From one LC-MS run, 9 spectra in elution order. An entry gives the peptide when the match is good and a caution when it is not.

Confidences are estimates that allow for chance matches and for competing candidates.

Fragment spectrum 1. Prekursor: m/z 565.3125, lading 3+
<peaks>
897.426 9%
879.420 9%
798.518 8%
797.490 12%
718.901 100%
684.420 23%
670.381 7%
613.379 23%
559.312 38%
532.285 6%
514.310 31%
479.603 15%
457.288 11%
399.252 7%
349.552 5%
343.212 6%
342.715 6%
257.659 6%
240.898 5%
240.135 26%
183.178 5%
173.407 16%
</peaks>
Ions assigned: 240.135 b2-18, 257.659 y5^2, 342.715 y7^2, 343.212 y3-17, 399.252 y8^2, 457.288 y4, 479.603 y14^3, 514.310 y5, 532.285 b10-18^2, 559.312 precursor-18^3, 613.379 y6, 670.381 y13^2, 684.420 y7, 718.901 y14^2, 797.490 y8, 879.420 b8-18, 897.426 b8
What it could be: {"EKPQ(+0.98)QGQ(+0.98)VLAVGPGKR": "outside chance, 35%", "EKPQQ(+0.98)GQ(+0.98)VLAVGPGKR": "outside chance, 30%", "EKPQ(+0.98)Q(+0.98)GQVLAVGPGKR": "outside chance, 25%"}
Observed mass: 1692.916 Da

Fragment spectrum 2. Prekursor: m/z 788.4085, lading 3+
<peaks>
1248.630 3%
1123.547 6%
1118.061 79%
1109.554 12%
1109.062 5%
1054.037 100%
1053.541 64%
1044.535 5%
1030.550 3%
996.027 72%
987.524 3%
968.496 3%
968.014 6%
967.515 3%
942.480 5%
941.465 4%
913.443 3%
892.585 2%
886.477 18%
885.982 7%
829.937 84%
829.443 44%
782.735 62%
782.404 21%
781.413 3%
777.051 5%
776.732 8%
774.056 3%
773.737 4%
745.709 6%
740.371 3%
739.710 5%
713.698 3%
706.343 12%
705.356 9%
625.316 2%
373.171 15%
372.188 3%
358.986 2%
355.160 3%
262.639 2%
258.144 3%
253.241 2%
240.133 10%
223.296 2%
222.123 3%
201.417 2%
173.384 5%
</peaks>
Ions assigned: 240.133 b2-18, 258.144 b2, 355.160 b3-18, 373.171 b3, 706.343 b6, 745.709 y20^3, 782.404 precursor-18^3, 782.735 precursor-17^3, 829.443 y15^2, 885.982 y16^2, 941.465 b9-18, 967.515 y17^2, 968.014 y17^2 13C, 996.027 y18^2, 1044.535 y19-18^2, 1053.541 y19^2, 1054.037 y19^2 13C, 1109.062 y20-18^2, 1109.554 y20-17^2, 1118.061 y20^2, 1248.630 y11
What it could be: {"KQ(+0.98)N(+0.98)GYIPGVRPGQATQQYLSR": "probable, 85%"}
Observed mass: 2362.204 Da
Order not fixed by the main ion series: P7-R10, P11-R21

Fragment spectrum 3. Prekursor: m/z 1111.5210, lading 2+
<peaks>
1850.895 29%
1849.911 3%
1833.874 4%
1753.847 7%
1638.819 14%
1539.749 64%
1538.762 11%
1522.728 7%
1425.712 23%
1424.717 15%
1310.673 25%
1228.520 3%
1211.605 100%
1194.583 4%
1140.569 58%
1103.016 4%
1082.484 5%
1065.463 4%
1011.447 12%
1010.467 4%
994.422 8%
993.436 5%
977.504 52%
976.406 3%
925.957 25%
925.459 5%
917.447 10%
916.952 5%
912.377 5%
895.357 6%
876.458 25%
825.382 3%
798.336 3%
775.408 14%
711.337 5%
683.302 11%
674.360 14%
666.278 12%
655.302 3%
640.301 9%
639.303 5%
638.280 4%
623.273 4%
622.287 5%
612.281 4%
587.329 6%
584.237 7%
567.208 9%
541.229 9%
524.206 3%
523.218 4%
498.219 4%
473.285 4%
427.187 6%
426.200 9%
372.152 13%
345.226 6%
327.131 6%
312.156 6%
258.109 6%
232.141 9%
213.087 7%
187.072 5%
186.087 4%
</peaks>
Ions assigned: 186.087 internal-AN, 187.072 b2, 213.087 internal-PD, 232.141 y2, 258.109 b3, 312.156 internal-PDV, 327.131 internal-NPD, 345.226 y3, 372.152 b4, 426.200 internal-NPDV, 427.187 internal-PDVN(+0.98), 473.285 y4, 541.229 internal-PDVN(+0.98)N, 567.208 b6-17, 584.237 b6, 587.329 y5, 640.301 internal-PDVN(+0.98)NV, 666.278 b7-17, 674.360 y6, 683.302 b7, 775.408 y7, 798.336 b8, 876.458 y8, 912.377 b9, 916.952 y17-18^2, 917.447 y17-17^2, 925.957 y17^2, 977.504 y9, 993.436 b10-18, 994.422 b10-17, 1011.447 b10, 1065.463 b11-17, 1082.484 b11, 1103.016 precursor-17^2, 1140.569 y10, 1194.583 y11-17, 1211.605 y11, 1228.520 b12-17, 1310.673 y12, 1424.717 y13, 1425.712 y13 13C, 1522.728 y14-17, 1539.749 y14, 1638.819 y15, 1753.847 y16, 1833.874 y17-17, 1850.895 y17
What it could be: {"ADANPDVN(+0.98)NVAYTTTSNQLGR": "probable, 95%", "ADANPDVNN(+0.98)VAYTTTSNQLGR": "outside chance, 5%"}
Observed mass: 2221.027 Da
Order not fixed by the main ion series: A1-D2, G20-R21

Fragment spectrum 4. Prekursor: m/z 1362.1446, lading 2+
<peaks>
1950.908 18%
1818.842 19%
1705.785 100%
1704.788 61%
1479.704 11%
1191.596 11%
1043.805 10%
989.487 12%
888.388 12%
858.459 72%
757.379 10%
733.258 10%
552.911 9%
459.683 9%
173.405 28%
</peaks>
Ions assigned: 757.379 b8-18, 858.459 y8, 989.487 y9, 1191.596 y11, 1704.788 y16, 1705.785 y16 13C
What it could be: {"TTDVTGSIMLPEGTEMAMPGDN(+0.98)ITIK": "uncertain, 50%"}
Observed mass: 2722.275 Da

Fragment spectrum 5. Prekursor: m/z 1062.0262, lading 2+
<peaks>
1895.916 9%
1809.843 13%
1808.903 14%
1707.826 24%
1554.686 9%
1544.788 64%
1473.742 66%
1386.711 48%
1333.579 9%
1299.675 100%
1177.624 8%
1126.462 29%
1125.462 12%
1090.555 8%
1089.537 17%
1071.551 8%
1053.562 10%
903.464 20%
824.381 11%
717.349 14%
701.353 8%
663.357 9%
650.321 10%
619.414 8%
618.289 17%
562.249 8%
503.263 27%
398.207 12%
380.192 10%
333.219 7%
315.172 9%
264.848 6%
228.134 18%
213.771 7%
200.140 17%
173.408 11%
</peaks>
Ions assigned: 200.140 a2, 228.134 b2, 315.172 b3, 398.207 b4-18, 503.263 y4, 562.249 b5-17, 618.289 y5, 650.321 b6, 717.349 y6, 824.381 b8, 903.464 y8, 1089.537 y9, 1299.675 y11, 1386.711 y12, 1473.742 y13, 1544.788 y14, 1707.826 y15, 1808.903 y16, 1895.916 y17
What it could be: {"NLSTYASSPIWSVVDGPW(+15.99)K": "favoured, 65%", "NLSTYASSPIWSVVDGP(+15.99)WK": "outside chance, 10%"}
Observed mass: 2122.038 Da

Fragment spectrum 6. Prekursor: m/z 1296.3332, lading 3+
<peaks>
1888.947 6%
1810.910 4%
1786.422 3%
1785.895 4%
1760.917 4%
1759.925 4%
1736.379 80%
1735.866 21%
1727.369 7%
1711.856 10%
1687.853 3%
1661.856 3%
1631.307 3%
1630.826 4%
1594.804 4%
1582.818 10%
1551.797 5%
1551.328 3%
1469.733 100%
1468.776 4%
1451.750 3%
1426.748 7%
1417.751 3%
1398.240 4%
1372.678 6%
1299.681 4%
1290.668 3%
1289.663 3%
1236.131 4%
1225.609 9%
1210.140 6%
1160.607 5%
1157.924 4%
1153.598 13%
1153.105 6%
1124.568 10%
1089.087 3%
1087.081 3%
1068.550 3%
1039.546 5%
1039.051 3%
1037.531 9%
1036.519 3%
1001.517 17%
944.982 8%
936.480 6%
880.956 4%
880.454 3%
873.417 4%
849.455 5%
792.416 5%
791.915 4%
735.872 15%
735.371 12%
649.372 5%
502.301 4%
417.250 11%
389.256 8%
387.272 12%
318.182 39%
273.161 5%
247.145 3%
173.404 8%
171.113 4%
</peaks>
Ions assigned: 171.113 b2, 247.145 internal-VF, 318.182 b3, 387.272 y3, 389.256 a4, 417.250 b4, 502.301 y4, 649.372 y5, 735.371 y13^2, 735.872 y13^2 13C, 791.915 y14^2, 792.416 b16-18^2, 849.455 y7, 936.480 y8, 1036.519 b10, 1037.531 y9, 1039.051 b20^2, 1039.546 b20^2 13C, 1124.568 y10, 1153.105 b22^2, 1153.598 b22^2 13C, 1225.609 y11, 1289.663 b13, 1290.668 precursor-17^3, 1299.681 y23^2, 1372.678 y12, 1417.751 b14, 1469.733 y13, 1582.818 y14, 1594.804 y29^2, 1711.856 y15, 1727.369 y32-17^2, 1735.866 y32^2, 1736.379 y32^2 13C, 1810.910 y16
What it could be: {"AVFVPNASYSGPVKPSLSQFVELPFTSTSAEFN(+0.98)VLR": "secure, 99%"}
Observed mass: 3885.978 Da
Order not fixed by the main ion series: A1-V2, P5-A7, S8-S10, G11-V13, P15-F20, A30-E31, V34-R36

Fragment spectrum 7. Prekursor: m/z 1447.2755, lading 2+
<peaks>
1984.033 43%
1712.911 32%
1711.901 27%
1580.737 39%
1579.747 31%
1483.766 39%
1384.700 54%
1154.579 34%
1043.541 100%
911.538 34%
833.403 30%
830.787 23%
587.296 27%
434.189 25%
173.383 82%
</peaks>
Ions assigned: 434.189 y4, 833.403 y8, 1043.541 y10, 1154.579 y11-17, 1384.700 y14, 1483.766 y15, 1711.901 y17, 1712.911 y17 13C
What it could be: {"LGQ(+0.98)SQLLGLGTILDVGGVQPLTNALN(+0.98)DGK": "outside chance, 20%", "LGQSQ(+0.98)LLGLGTILDVGGVQPLTNALN(+0.98)DGK": "outside chance, 20%"}
Observed mass: 2892.536 Da

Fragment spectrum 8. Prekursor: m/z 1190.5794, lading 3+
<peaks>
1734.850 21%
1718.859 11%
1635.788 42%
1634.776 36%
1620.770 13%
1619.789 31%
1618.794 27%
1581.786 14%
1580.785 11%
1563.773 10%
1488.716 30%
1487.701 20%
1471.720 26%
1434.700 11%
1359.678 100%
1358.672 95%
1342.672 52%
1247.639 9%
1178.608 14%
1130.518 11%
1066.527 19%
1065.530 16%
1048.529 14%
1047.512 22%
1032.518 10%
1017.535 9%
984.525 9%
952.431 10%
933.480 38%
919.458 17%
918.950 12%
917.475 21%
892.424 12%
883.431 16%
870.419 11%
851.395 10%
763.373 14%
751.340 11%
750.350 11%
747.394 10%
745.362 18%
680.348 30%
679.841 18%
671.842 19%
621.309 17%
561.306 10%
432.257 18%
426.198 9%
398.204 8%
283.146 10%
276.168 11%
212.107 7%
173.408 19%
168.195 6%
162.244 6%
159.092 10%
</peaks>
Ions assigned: 159.092 Imm-W, 276.168 y2, 426.198 internal-PNDV, 432.257 y4, 561.306 y5, 621.309 b5, 679.841 y12^2, 745.362 y6-18, 750.350 b6, 763.373 y6, 851.395 b7, 933.480 y8, 952.431 b8, 1047.512 b9-18, 1065.530 b9, 1066.527 b9 13C, 1178.608 b10, 1358.672 y12, 1359.678 y12 13C, 1434.700 b13-17, 1487.701 y13, 1488.716 y13 13C, 1634.776 y14, 1635.788 y14 13C
What it could be: {"LFNM(+15.99)VETTILDGTQWAVFEPNDVGLW(+15.99)EGVTR": "uncertain, 40%"}
Observed mass: 3568.716 Da

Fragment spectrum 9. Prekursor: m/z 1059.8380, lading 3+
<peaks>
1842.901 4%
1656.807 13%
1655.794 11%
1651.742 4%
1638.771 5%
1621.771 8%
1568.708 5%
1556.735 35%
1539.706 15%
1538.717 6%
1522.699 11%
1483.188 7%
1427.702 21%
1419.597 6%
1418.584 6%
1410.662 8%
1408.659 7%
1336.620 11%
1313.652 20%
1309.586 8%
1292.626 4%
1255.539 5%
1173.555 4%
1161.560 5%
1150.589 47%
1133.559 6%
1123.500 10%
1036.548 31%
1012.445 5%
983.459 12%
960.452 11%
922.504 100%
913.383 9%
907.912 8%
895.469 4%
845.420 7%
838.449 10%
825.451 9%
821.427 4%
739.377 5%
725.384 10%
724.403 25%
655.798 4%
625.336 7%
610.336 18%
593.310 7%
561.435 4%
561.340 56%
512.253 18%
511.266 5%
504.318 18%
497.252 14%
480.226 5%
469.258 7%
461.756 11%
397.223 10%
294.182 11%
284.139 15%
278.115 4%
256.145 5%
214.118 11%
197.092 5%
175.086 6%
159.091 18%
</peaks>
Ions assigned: -
What it could be: unknown
Observed mass: 3176.492 Da

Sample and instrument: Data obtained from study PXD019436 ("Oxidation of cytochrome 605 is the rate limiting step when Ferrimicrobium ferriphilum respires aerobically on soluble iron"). The sample was sourced from Ferrimicrobium acidiphilum DSM 19497. Cells lysed in 1% SDS with sonication, reduced with TCEP, alkylated with iodoacetamide, chloroform-methanol precipitated, trypsin digested, SepPak cleaned, basic reverse phase fractionated into 12 fractions; nano C18 LC on Orbitrap Fusion, DDA HCD. Sample conditions: strain: DSM 19497; material: cells. Protease for the digest: trypsin. Instrument used: Orbitrap Fusion. Fragmentation used: HCD.